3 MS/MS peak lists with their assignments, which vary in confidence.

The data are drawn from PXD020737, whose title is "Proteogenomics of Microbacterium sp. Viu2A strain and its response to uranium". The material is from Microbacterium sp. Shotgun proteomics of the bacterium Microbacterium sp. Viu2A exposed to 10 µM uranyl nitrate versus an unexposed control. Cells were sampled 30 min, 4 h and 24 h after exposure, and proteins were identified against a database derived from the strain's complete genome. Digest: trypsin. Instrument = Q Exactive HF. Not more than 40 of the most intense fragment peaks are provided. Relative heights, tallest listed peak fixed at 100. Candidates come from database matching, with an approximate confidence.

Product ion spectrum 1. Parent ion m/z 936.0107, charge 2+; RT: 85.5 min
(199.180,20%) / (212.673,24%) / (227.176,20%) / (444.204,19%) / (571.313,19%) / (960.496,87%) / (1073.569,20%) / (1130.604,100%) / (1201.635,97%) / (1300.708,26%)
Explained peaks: 960.496 (y10) | 1073.569 (y11 +L) | 1130.604 (y12 +G) | 1201.635 (y13 +A) | 1300.708 (y14 +V) | 227.176 (b2 +IL) | 571.313 (b5 +TNE) | 199.180 (a2)
First choice: ILTNEVAGLGSAGDVVEVK (90%)
PTMs: none
Source protein: 50S ribosomal protein L9 (rplI, A0ACD4B6M7)
Peptide ends: one end was not made by the enzyme

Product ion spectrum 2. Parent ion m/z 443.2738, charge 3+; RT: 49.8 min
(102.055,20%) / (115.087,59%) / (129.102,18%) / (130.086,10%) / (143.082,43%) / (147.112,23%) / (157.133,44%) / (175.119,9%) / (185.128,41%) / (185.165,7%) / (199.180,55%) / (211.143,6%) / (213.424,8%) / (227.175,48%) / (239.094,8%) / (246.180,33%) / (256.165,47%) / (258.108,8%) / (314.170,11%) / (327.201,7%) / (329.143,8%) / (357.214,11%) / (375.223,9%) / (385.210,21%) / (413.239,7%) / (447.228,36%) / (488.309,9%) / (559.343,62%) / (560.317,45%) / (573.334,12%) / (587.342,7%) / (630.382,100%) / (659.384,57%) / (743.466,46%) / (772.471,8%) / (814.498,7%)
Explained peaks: 147.112 (y1 +K) | 246.180 (y2 +V) | 375.223 (y3 +E) | 488.309 (y4 +L) | 559.343 (y5 +A) | 630.382 (y6 +A) | 743.466 (y7 +L) | 814.498 (y8 +A) | 314.170 (b3 +AEL) | 129.102 (y1-18) | 130.086 (y1-17) | 357.214 (y3-18) | 256.165 (int. AAL) | 327.201 (int. AALA) | 385.210 (int. AALE) | 413.239 (int. ALEV) | 102.055 (immonium E)
First choice: AELKAALAALEVK as its M+1 isotope (50%) or AELKAALAAIEVK as its M+1 isotope (50%)
Mass alone cannot separate the I and L versions.

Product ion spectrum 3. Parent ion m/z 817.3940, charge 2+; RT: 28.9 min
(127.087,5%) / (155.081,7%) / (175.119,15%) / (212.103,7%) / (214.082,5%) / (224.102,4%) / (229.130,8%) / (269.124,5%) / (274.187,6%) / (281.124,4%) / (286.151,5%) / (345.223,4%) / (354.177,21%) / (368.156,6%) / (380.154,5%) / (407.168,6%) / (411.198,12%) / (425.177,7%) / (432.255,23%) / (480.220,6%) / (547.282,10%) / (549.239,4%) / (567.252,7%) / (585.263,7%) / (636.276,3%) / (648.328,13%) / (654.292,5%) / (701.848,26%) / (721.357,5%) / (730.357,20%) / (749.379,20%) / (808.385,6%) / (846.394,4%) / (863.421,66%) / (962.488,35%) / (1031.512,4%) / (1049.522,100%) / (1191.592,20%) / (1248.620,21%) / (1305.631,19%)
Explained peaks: nothing assigned
First choice: unidentified